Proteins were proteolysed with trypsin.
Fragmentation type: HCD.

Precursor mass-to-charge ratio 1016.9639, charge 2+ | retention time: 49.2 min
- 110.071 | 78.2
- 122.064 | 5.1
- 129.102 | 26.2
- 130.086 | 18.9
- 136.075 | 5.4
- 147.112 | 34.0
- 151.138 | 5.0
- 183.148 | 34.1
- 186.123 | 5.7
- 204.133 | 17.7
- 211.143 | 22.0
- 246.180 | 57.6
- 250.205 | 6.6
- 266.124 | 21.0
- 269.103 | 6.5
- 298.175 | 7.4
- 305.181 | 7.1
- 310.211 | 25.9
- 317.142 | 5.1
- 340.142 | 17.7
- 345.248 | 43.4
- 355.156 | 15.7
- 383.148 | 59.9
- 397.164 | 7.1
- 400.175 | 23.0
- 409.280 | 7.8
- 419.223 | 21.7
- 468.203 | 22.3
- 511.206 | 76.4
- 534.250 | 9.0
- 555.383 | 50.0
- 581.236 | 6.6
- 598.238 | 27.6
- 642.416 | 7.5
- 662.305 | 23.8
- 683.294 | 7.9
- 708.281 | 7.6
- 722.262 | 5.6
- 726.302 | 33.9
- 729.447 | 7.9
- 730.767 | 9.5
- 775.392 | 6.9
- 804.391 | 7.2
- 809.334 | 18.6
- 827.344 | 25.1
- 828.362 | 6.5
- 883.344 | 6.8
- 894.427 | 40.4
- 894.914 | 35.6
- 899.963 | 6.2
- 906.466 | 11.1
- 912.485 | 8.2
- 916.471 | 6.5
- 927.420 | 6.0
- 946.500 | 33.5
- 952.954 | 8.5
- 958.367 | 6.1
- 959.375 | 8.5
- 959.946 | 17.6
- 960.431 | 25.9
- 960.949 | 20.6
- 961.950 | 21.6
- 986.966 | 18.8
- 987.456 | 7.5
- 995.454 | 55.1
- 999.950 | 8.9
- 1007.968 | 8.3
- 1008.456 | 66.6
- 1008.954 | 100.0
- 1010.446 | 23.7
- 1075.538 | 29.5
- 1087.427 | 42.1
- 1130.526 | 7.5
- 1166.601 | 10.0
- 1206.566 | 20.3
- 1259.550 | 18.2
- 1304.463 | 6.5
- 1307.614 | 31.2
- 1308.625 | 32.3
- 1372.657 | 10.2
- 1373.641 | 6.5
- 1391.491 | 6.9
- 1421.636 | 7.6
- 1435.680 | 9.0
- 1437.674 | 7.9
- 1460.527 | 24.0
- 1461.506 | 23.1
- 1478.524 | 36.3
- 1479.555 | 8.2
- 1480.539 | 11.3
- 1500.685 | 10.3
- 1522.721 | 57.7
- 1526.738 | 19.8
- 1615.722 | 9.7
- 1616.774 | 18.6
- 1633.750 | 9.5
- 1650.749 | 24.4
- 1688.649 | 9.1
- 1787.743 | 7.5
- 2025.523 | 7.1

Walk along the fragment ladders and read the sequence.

Precursor record: m/z 1016.9639 | charge 2+ | neutral mass 2031.913 Da.

The y series is read from the C-terminus and starts from water plus a proton (19.018):
y1 147.112: +128.094 = K
y2 246.180: +99.068 = V
y3 345.248: +99.068 = V
y5 555.383: +210.135 = a gap, perhaps L/I + P
y6 642.416: +87.033 = S
y7 729.447: +87.031 = S
y9 946.500: +217.053 = a gap, perhaps C(+57.02) + G
y10 1075.538: +129.038 = E
y11 1206.566: +131.028 = M
y12 1307.614: +101.048 = T
y13 1435.680: +128.066 = Q
y14 1522.721: +87.041 = S
Subtract the last y ion from the whole peptide (MH+): 510.20 = unidentified residues

b series, reading in from the N-terminus, initial value a proton (1.007):
b ion 383.148: +382.141 = unidentified residues
b ion 511.206: +128.058 = Q
b ion 598.238: +87.032 = S
b ion 726.302: +128.064 = Q
b ion 827.344: +101.042 = T
b ion 1087.427: +260.083 = a gap, perhaps E + M
b ion 1304.463: +217.036 = a gap, perhaps C(+57.02) + G
b ion 1391.491: +87.028 = S
b ion 1478.524: +87.033 = S
b ion 1787.743: +309.219 = unidentified residues
Gap between the last b ion and the whole peptide (MH+, less water): 227.17 = a gap, perhaps K + V

Sequence with mass gaps: [382.141]QSQTME[217.036]SS[210.135]VVK.

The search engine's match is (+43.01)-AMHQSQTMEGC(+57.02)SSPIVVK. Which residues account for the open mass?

Gap 382.141 -> (+43.01)-AMH (382.142)
Gap 217.036 -> GC(+57.02) (217.052)
Gap 210.135 -> PI (210.137)
Calculated mass 2031.918 Da; observed 2031.913 Da.

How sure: confident, 99%
Fragment assignments: y1 at 147.112, y2 at 246.180, y3 at 345.248, y5 at 555.383, y6 at 642.416, y7 at 729.447, y9 at 946.500, y10 at 1075.538, y11 at 1206.566, y12 at 1307.614, y13 at 1435.680, y14 at 1522.721, y16²⁺ at 894.427, y17²⁺ at 959.946, b3 at 383.148, b4 at 511.206, b5 at 598.238, b6 at 726.302, b7 at 827.344, b9 at 1087.427, b11 at 1304.463, b12 at 1391.491, b13 at 1478.524, b16 at 1787.743, y1-H2O at 129.102, y1-NH3 at 130.086, y15-NH3 at 1633.750, b6-H2O at 708.281, b7-H2O at 809.334, b13-H2O at 1460.527, b13-NH3 at 1461.506, b13-H2O²⁺ at 730.767, a3 at 355.156, prec-H2O²⁺ at 1007.968, prec-NH3²⁺ at 1008.456, PI-CO internal at 183.148, PI internal at 211.143, HQ internal at 266.124, SPI internal at 298.175, PIV internal at 310.211, SQT internal at 317.142, MHQ internal at 397.164, PIVV internal at 409.280, Imm-H at 110.071, prec-NH3²⁺ 13C at 1008.954, y12 13C at 1308.625